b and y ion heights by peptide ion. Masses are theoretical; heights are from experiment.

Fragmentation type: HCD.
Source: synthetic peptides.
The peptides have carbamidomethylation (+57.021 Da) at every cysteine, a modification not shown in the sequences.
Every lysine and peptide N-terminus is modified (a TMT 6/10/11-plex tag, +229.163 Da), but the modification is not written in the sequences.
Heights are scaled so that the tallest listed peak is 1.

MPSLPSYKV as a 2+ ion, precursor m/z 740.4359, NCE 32
361.211 (1.000) = b1,
411.750 (0.030) = y5(2+),
458.263 (0.020) = b2,
468.292 (0.010) = y6(2+),
475.344 (0.080) = y2,
545.295 (0.080) = b3,
560.334 (0.060) = y8(2+),
638.407 (0.040) = y3,
658.380 (0.220) = b4,
681.896 (0.170) = b8(2+),
725.440 (0.060) = y4,
822.492 (0.450) = y5,
842.464 (0.020) = b6,
935.576 (0.030) = y6,
1022.608 (0.030) = y7,
1119.661 (0.500) = y8

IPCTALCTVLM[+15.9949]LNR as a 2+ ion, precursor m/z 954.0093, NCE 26
175.119 (0.050) = y1,
289.162 (0.010) = y2,
343.254 (1.000) = b1,
402.246 (0.010) = y3,
549.281 (0.020) = y4,
662.365 (0.020) = y5,
701.385 (0.020) = b4,
761.434 (0.020) = y6,
772.422 (0.030) = b5,
782.886 (0.300) = y13(2+),
862.482 (0.020) = y7,
885.507 (0.020) = b6,
1022.512 (0.040) = y8,
1135.596 (0.030) = y9,
1146.585 (0.020) = b8,
1206.633 (0.030) = y10,
1245.653 (0.030) = b9,
1307.681 (0.030) = y11,
1358.737 (0.030) = b10,
1564.764 (0.590) = y13

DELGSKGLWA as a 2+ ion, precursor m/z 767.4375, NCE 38
276.134 (0.080) = y2,
345.197 (0.980) = b1,
446.240 (0.460) = y4,
474.240 (0.940) = b2,
530.821 (0.240) = y8(2+),
544.821 (0.300) = b6(2+),
573.332 (1.000) = b7(2+),
587.324 (0.420) = b3,
629.874 (0.850) = b8(2+),
644.345 (0.290) = b4,
722.914 (0.290) = b9(2+),
731.377 (0.250) = b5,
803.498 (0.150) = y5,
890.530 (0.140) = y6,
947.551 (0.300) = y7,
1060.635 (0.160) = y8,
1145.657 (0.040) = b7,
1189.678 (0.130) = y9

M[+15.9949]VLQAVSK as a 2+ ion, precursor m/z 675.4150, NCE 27
376.276 (0.480) = y1,
377.206 (0.610) = b1,
463.308 (1.000) = y2,
476.274 (0.690) = b2,
562.376 (0.680) = y3,
589.358 (0.600) = b3,
633.413 (0.990) = y4,
717.417 (0.430) = b4,
761.472 (0.890) = y5,
788.454 (0.290) = b5,
874.556 (0.660) = y6,
887.522 (0.320) = b6,
973.624 (0.530) = y7

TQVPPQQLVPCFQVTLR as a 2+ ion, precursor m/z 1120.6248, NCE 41
175.119 (0.160) = y1,
288.203 (0.030) = y2,
331.218 (0.710) = b1,
389.251 (0.030) = y3,
459.276 (1.000) = b2,
488.319 (0.030) = y4,
558.345 (0.230) = b3,
616.378 (0.030) = y5,
655.398 (0.010) = b4,
763.446 (0.040) = y6,
880.509 (0.020) = b6,
923.477 (0.020) = y7,
1008.568 (0.020) = b7,
1020.530 (0.250) = y8,
1119.598 (0.050) = y9,
1232.682 (0.040) = y10,
1360.741 (0.020) = y11,
1488.799 (0.010) = y12,
1585.852 (0.030) = y13,
1682.905 (0.050) = y14

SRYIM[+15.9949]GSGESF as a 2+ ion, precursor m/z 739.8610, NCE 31
166.086 (0.368) = y1,
253.118 (0.605) = y2,
317.202 (0.026) = b1,
448.747 (0.079) = b5(2+),
473.303 (0.105) = b2,
477.257 (0.026) = b6(2+),
520.773 (0.079) = b7(2+),
549.284 (0.118) = b8(2+),
583.236 (0.053) = y6,
613.805 (1.000) = b9(2+),
636.367 (0.066) = b3,
657.321 (0.658) = b10(2+),
749.451 (0.197) = b4,
896.486 (0.092) = b5,
953.508 (0.053) = b6,
1040.540 (0.039) = b7,
1097.561 (0.053) = b8,
1226.604 (0.184) = b9,
1313.636 (0.026) = b10

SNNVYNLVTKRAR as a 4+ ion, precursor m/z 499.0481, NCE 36
175.119 (0.130) = y1,
246.156 (0.030) = y2,
317.202 (0.050) = b1,
320.549 (0.020) = y6(3+),
358.243 (0.040) = y7(3+),
380.261 (0.010) = y4(2+),
396.258 (0.070) = y8(3+),
430.785 (0.110) = y5(2+),
431.245 (0.330) = b2,
450.612 (0.170) = y9(3+),
480.319 (0.260) = y6(2+),
483.635 (0.040) = y10(3+),
536.861 (0.220) = y7(2+),
545.288 (1.000) = b3,
583.346 (0.030) = b11(3+),
593.883 (0.640) = y8(2+),
607.025 (0.040) = b12(3+),
644.357 (0.320) = b4,
675.414 (0.520) = y9(2+),
724.949 (0.020) = y10(2+),
807.420 (0.030) = b5,
921.463 (0.030) = b6

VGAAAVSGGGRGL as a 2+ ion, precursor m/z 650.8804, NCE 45
132.102 (0.100) = y1,
189.123 (0.140) = y2,
329.239 (0.450) = b1,
345.224 (0.090) = y3,
386.260 (0.440) = b2,
402.246 (0.040) = y4,
457.297 (0.550) = b3,
459.267 (0.060) = y5,
516.289 (0.120) = y6,
528.334 (0.860) = b4,
556.822 (0.040) = b11(2+),
599.371 (1.000) = b5,
603.321 (0.150) = y7,
698.440 (0.240) = b6,
702.389 (0.080) = y8,
773.426 (0.100) = y9,
785.472 (0.090) = b7,
842.493 (0.040) = b8,
844.464 (0.100) = y10,
899.515 (0.050) = b9,
915.501 (0.070) = y11,
956.536 (0.050) = b10,
972.522 (0.310) = y12

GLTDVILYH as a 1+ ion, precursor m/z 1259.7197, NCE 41
156.077 (0.080) = y1,
287.192 (0.090) = b1,
319.140 (0.010) = y2,
400.276 (0.070) = b2,
501.323 (0.050) = b3,
616.350 (1.000) = b4,
715.419 (0.230) = b5,
828.503 (0.070) = b6,
941.587 (0.010) = b7

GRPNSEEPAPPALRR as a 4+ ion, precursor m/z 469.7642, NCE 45
175.119 (0.875) = y1,
222.150 (0.057) = b2(2+),
222.656 (0.023) = y3(2+),
258.174 (0.011) = y4(2+),
287.192 (0.068) = b1,
306.701 (0.295) = y5(2+),
327.698 (0.080) = b4(2+),
331.220 (0.023) = y2,
355.227 (0.273) = y6(2+),
371.214 (0.136) = b5(2+),
390.746 (0.045) = y7(2+),
435.735 (0.841) = b6(2+),
439.272 (0.136) = y8(2+),
443.293 (0.045) = b2,
444.304 (0.045) = y3,
500.256 (1.000) = b7(2+),
515.341 (0.080) = y4,
548.783 (0.466) = b8(2+),
584.301 (0.125) = b9(2+),
612.394 (0.295) = y5,
654.388 (0.011) = b4,
709.447 (0.091) = y6,
741.421 (0.023) = b5,
780.484 (0.023) = y7,
870.463 (0.080) = b6,
999.506 (0.102) = b7

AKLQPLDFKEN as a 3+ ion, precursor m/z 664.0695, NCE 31
133.061 (0.010) = y1,
301.207 (0.030) = b1,
329.736 (0.040) = b2(2+),
386.278 (0.140) = b3(2+),
450.308 (1.000) = b4(2+),
498.834 (0.040) = b5(2+),
546.300 (0.110) = y7(2+),
555.376 (0.170) = b6(2+),
612.889 (0.450) = b7(2+),
619.361 (0.050) = y3,
686.424 (0.030) = b8(2+),
766.430 (0.150) = y4,
771.549 (0.020) = b3,
845.501 (0.020) = y10(2+),
881.457 (0.100) = y5,
899.608 (0.070) = b4,
994.541 (0.020) = y6,
1091.593 (0.170) = y7

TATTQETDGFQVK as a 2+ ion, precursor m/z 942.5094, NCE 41
331.218 (0.850) = b1,
376.276 (1.000) = y1,
402.255 (0.770) = b2,
475.344 (0.420) = y2,
503.303 (0.570) = b3,
603.403 (0.290) = y3,
604.350 (0.300) = b4,
732.409 (0.320) = b5,
750.471 (0.100) = y4,
807.493 (0.520) = y5,
861.452 (0.300) = b6,
922.520 (0.110) = y6,
962.499 (0.080) = b7,
1023.567 (0.110) = y7,
1077.526 (0.350) = b8,
1134.548 (0.230) = b9,
1152.610 (0.070) = y8,
1280.668 (0.040) = y9,
1281.616 (0.090) = b10,
1409.675 (0.050) = b11,
1508.743 (0.030) = b12